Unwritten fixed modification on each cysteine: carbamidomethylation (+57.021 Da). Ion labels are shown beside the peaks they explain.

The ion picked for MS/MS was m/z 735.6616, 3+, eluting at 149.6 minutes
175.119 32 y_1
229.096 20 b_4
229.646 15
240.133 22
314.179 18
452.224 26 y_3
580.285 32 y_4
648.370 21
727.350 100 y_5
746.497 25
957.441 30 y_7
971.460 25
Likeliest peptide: GGGGLGFELSEDETEFQYNR
Reliability: 90%
Monoisotopic mass: 2203.9658 Da; Error: -1.3 ppm; Share of listed intensity explained: 66%; Bond coverage: 6 of 19; Order not shown by the fragments: L5-E13, T14-E15, Y18-N19

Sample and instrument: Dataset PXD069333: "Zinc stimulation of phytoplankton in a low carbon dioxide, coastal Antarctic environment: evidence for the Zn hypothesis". The sample: organism: marine phytoplankton community (marine metagenome); material: seawater particulate biomass on GFF filter; setting: coastal Antarctic surface ocean, shipboard incubation. The proteins were cleaved with trypsin. Data acquired on Orbitrap Fusion.